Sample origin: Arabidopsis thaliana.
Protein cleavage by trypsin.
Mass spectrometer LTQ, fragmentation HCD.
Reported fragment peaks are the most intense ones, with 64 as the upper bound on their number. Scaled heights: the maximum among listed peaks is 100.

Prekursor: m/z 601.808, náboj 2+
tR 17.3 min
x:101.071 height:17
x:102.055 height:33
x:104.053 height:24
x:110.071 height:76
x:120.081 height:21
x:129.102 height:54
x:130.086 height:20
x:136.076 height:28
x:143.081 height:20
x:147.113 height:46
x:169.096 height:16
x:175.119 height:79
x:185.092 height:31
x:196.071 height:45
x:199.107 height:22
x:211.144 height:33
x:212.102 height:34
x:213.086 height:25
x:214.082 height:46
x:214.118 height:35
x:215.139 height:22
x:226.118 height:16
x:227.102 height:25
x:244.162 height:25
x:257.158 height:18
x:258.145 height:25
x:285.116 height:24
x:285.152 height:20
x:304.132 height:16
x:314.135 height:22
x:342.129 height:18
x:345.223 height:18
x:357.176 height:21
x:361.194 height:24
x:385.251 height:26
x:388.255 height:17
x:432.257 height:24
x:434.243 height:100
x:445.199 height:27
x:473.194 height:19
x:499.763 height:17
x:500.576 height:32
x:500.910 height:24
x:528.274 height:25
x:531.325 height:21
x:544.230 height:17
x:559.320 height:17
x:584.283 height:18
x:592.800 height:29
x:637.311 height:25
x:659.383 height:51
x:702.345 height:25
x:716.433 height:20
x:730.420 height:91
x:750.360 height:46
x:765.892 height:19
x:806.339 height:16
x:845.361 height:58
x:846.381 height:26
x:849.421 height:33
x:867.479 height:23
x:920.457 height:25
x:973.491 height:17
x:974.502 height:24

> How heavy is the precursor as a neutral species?
1201.601 Da, the result of (m/z minus 1.00728) times 2.

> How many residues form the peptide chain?
The peptide is 11 residues long.

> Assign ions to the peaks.
101.071 → imm(Q)
104.053 → imm(M)
110.071 → imm(H)
120.081 → imm(F)
175.119 → y1
257.158 → y2-NH3
258.145 → int VGT
432.257 → y4
434.243 → y8++
445.199 → a4
473.194 → b4
499.763 → y9++
528.274 → y10++
531.325 → y5
544.230 → b5
592.800 → prec-H2O++
659.383 → y6
730.420 → y7
867.479 → y8

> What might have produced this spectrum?
FGMHAQVGTVR (confidence 99%)

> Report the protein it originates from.
Magnesium-chelatase subunit ChlI-1, chloroplastic (CHLI1, P16127), residues 283 to 293; number of other genes with the same peptide: 5.

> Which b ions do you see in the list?
b4 and b5.

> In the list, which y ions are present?
y1, y4, y5, y6, y7, y8, y9 and y10.

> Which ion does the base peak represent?
The signal at m/z 434.243 is annotated y8++: the last 8 residues (HAQVGTVR), charge 2+.